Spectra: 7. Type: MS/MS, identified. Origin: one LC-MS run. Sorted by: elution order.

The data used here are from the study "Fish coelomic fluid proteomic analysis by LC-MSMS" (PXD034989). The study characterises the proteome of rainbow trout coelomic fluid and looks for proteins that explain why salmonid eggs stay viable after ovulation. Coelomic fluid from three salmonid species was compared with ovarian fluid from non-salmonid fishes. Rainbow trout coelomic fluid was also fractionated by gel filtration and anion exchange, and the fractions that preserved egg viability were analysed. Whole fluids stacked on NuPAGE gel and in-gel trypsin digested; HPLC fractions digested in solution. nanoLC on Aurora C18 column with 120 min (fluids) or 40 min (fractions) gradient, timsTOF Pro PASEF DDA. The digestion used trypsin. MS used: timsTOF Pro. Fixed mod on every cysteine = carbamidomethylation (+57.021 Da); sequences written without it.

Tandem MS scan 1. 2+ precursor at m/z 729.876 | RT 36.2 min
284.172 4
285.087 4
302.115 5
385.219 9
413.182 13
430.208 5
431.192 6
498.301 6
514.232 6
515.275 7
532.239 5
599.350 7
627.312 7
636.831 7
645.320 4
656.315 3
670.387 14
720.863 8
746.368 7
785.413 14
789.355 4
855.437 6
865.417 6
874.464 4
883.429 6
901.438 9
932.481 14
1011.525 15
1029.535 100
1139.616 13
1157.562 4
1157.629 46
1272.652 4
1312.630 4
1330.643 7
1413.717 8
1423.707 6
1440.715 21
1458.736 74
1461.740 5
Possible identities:
1. WDKPFDATLTHK, probability 99%
Monoisotopic mass: 1457.7303 Da; Backbone bonds with an ion: 11 of 11
Ion assignments:
284.172 4 y2
285.087 4 ?
302.115 5 b2
385.219 9 y3
413.182 13 b3-NH3
430.208 5 b3
431.192 6 int PFDA
498.301 6 y4
514.232 6 ?
515.275 7 y9(2+)
532.239 5 int PFDAT
599.350 7 y5
627.312 7 ?
636.831 7 y11(2+)
645.320 4 int PFDATL
656.315 3 b5-H2O
670.387 14 y6
720.863 8 prec-H2O(2+)
746.368 7 ?
785.413 14 y7
789.355 4 b6
855.437 6 ?
865.417 6 ?
874.464 4 ?
883.429 6 ?
901.438 9 ?
932.481 14 y8
1011.525 15 y9-H2O
1029.535 100 y9
1139.616 13 y10-H2O
1157.562 4 b10-H2O
1157.629 46 y10
1272.652 4 y11
1312.630 4 b11
1330.643 7 ?
1413.717 8 ?
1423.707 6 ?
1440.715 21 ?
1458.736 74 prec
1461.740 5 ?

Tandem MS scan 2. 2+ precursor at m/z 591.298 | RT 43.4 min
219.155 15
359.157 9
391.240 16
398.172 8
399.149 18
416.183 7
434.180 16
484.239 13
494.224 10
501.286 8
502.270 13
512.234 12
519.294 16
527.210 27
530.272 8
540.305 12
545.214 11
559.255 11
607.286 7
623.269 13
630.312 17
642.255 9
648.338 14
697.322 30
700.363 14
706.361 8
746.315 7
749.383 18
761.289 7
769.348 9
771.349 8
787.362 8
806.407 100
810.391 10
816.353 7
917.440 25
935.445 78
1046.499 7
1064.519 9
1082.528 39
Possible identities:
1. VFEGTEQLMK, probability 99%
Monoisotopic mass: 1180.5798 Da; Backbone bonds with an ion: 7 of 9
Ion assignments:
219.155 15 ?
359.157 9 int TEQ
391.240 16 y3
398.172 8 ?
399.149 18 ?
416.183 7 ?
434.180 16 ?
484.239 13 ?
494.224 10 ?
501.286 8 y4-H2O
502.270 13 y4-NH3
512.234 12 ?
519.294 16 y4
527.210 27 ?
530.272 8 ?
540.305 12 ?
545.214 11 ?
559.255 11 ?
607.286 7 ?
623.269 13 ?
630.312 17 ?
642.255 9 ?
648.338 14 y5
697.322 30 ?
700.363 14 ?
706.361 8 ?
746.315 7 ?
749.383 18 y6
761.289 7 ?
769.348 9 ?
771.349 8 ?
787.362 8 ?
806.407 100 y7
810.391 10 ?
816.353 7 ?
917.440 25 y8-H2O
935.445 78 y8
1046.499 7 ?
1064.519 9 y9-H2O
1082.528 39 y9

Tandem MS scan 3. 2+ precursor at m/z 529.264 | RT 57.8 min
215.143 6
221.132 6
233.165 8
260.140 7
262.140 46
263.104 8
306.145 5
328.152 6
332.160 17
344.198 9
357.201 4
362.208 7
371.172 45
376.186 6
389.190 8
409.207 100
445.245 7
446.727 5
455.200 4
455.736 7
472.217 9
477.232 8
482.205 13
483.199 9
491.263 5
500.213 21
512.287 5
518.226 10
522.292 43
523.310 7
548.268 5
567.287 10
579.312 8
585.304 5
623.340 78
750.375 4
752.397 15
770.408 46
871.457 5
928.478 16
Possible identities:
1. EGTFTLFDK, probability 99%
Monoisotopic mass: 1056.5128 Da; Backbone bonds with an ion: 7 of 8
Ion assignments:
215.143 6 ?
221.132 6 ?
233.165 8 ?
260.140 7 ?
262.140 46 y2
263.104 8 int FD
306.145 5 int GTF
328.152 6 ?
332.160 17 ?
344.198 9 int FTL-H2O
357.201 4 ?
362.208 7 int FTL
371.172 45 ?
376.186 6 int LFD
389.190 8 ?
409.207 100 y3
445.245 7 ?
446.727 5 ?
455.200 4 ?
455.736 7 y8-H2O(2+)
472.217 9 ?
477.232 8 int TLFD
482.205 13 ?
483.199 9 ?
491.263 5 ?
500.213 21 ?
512.287 5 ?
518.226 10 b5-H2O
522.292 43 y4
523.310 7 ?
548.268 5 ?
567.287 10 ?
579.312 8 ?
585.304 5 ?
623.340 78 y5
750.375 4 ?
752.397 15 y6-H2O
770.408 46 y6
871.457 5 y7
928.478 16 y8

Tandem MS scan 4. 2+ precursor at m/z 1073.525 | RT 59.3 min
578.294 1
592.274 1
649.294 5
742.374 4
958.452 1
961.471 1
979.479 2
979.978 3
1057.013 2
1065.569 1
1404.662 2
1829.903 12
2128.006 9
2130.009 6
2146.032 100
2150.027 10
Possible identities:
1. STQPNTLTDINQALGTDNSR, probability 90%
Monoisotopic mass: 2145.0298 Da; Backbone bonds with an ion: 7 of 19
Ion assignments:
578.294 1 ?
592.274 1 y5
649.294 5 y6
742.374 4 b7
958.452 1 b9
961.471 1 y9
979.479 2 y18(2+)
979.978 3 y18(2+)+i
1057.013 2 ?
1065.569 1 ?
1404.662 2 y13
1829.903 12 y17
2128.006 9 ?
2130.009 6 ?
2146.032 100 prec
2150.027 10 ?

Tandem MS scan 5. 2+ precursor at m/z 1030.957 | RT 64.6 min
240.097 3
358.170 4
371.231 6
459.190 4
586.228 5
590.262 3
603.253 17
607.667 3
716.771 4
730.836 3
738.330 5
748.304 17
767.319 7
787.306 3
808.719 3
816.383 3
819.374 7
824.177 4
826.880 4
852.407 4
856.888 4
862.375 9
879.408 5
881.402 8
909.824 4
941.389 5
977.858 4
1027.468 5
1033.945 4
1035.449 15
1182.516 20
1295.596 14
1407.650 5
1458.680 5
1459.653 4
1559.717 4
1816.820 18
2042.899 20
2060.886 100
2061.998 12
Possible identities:
1. NMQQTYIFTDGEDEELK, probability 90%
Monoisotopic mass: 2059.9045 Da; Backbone bonds with an ion: 6 of 16
Ion assignments:
240.097 3 ?
358.170 4 int QQT
371.231 6 y3-H2O
459.190 4 y8-NH3(2+)
586.228 5 b5-NH3
590.262 3 ?
603.253 17 b5
607.667 3 ?
716.771 4 ?
730.836 3 ?
738.330 5 ?
748.304 17 b6-H2O
767.319 7 ?
787.306 3 ?
808.719 3 ?
816.383 3 ?
819.374 7 y7
824.177 4 ?
826.880 4 ?
852.407 4 ?
856.888 4 ?
862.375 9 b7-NH3
879.408 5 b7
881.402 8 ?
909.824 4 ?
941.389 5 ?
977.858 4 ?
1027.468 5 ?
1033.945 4 ?
1035.449 15 y9
1182.516 20 y10
1295.596 14 y11
1407.650 5 ?
1458.680 5 y12
1459.653 4 ?
1559.717 4 y13
1816.820 18 ?
2042.899 20 ?
2060.886 100 ?
2061.998 12 ?

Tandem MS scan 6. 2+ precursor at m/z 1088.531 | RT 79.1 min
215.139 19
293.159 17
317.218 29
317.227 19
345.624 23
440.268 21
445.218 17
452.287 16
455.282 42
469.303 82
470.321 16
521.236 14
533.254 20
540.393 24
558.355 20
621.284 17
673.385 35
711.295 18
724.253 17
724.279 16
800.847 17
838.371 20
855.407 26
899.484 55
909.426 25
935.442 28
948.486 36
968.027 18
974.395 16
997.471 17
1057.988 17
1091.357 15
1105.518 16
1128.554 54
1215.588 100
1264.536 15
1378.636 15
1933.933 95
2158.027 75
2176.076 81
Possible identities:
1. EIILVDDYSDNPEDGALLGK, probability 90%
Monoisotopic mass: 2175.0583 Da; Backbone bonds with an ion: 9 of 19
Ion assignments:
215.139 19 a2
293.159 17 ?
317.218 29 y3
317.227 19 ?
345.624 23 ?
440.268 21 ?
445.218 17 ?
452.287 16 ?
455.282 42 ?
469.303 82 b4
470.321 16 ?
521.236 14 ?
533.254 20 ?
540.393 24 ?
558.355 20 y6
621.284 17 ?
673.385 35 y7
711.295 18 ?
724.253 17 ?
724.279 16 ?
800.847 17 ?
838.371 20 ?
855.407 26 ?
899.484 55 y9
909.426 25 ?
935.442 28 ?
948.486 36 ?
968.027 18 ?
974.395 16 ?
997.471 17 ?
1057.988 17 ?
1091.357 15 ?
1105.518 16 ?
1128.554 54 y11
1215.588 100 y12
1264.536 15 ?
1378.636 15 y13
1933.933 95 y18
2158.027 75 ?
2176.076 81 ?

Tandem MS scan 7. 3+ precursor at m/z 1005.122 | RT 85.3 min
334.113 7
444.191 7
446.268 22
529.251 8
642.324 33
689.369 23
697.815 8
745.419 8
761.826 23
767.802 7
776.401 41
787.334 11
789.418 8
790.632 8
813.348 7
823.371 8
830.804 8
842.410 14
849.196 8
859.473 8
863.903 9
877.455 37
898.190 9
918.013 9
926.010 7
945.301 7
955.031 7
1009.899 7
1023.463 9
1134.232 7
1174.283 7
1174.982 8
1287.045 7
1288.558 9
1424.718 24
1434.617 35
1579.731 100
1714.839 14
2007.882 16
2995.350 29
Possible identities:
1. VSPVCVAETNDDFPGGMTCVTSGWGLTR, probability 90%
Monoisotopic mass: 3012.3416 Da; Backbone bonds with an ion: 8 of 27
Ion assignments:
334.113 7 ?
444.191 7 int SPVC
446.268 22 y4
529.251 8 ?
642.324 33 b6
689.369 23 y6
697.815 8 ?
745.419 8 ?
761.826 23 ?
767.802 7 ?
776.401 41 y7
787.334 11 ?
789.418 8 ?
790.632 8 ?
813.348 7 ?
823.371 8 ?
830.804 8 ?
842.410 14 b8
849.196 8 ?
859.473 8 ?
863.903 9 y16(2+)
877.455 37 y8
898.190 9 ?
918.013 9 ?
926.010 7 ?
945.301 7 ?
955.031 7 ?
1009.899 7 ?
1023.463 9 ?
1134.232 7 ?
1174.283 7 ?
1174.982 8 ?
1287.045 7 ?
1288.558 9 ?
1424.718 24 ?
1434.617 35 b13
1579.731 100 y15
1714.839 14 ?
2007.882 16 ?
2995.350 29 ?